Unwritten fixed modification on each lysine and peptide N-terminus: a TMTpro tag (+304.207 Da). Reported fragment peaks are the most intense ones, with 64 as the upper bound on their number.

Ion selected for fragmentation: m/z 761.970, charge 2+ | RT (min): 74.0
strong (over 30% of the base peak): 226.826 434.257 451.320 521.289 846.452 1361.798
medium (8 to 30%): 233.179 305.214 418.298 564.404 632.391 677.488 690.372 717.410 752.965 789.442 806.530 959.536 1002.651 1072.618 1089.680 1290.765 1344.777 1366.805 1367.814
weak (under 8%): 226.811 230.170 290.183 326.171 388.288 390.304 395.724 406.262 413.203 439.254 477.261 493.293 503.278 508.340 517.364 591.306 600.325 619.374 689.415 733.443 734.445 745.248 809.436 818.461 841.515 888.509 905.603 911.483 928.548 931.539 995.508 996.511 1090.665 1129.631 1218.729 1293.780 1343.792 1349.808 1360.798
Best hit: ESPVELLK (0.99)
Calculated mass: 1521.9263 Da
Backbone bonds with an ion: 7 of 7
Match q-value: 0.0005
Protein: Ribosomal protein uS12 methylthiotransferase RimO (rimO, Q6MGT1)
Measured neutral mass: 1521.925 Da
Order not fixed by the main ion series: none
Interpreted peaks:
- whole tag, 305.214
- internal-PVE, 326.171
- a1, 406.262
- internal-SPVE, 413.203
- b1, 434.257
- internal-PVEL, 439.254
- y1, 451.320
- a2, 493.293
- b2-H2O, 503.278
- b2, 521.289
- y2, 564.404
- b3-H2O, 600.325
- y3, 677.488
- a4, 689.415
- b4, 717.410
- precursor-H2O 2+, 752.965
- y4, 806.530
- a5, 818.461
- b5, 846.452
- y5, 905.603
- a6, 931.539
- b6, 959.536
- y6, 1002.651
- b7, 1072.618
- y7, 1089.680

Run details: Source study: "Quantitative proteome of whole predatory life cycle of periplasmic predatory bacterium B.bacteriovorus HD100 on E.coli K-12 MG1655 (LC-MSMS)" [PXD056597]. The sample analysed here came from Bdellovibrio bacteriovorus HD100. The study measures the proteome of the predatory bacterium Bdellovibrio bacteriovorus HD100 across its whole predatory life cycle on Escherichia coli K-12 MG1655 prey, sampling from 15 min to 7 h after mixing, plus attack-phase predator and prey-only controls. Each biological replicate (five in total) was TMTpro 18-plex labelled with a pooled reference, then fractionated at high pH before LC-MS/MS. Experimental condition: strain: HD100 and K-12 MG1655; material: cell pellet; genotype: wild type; medium: Ca/HEPES buffer. The sample was digested using trypsin. Analysis was carried out on Orbitrap Fusion Lumos.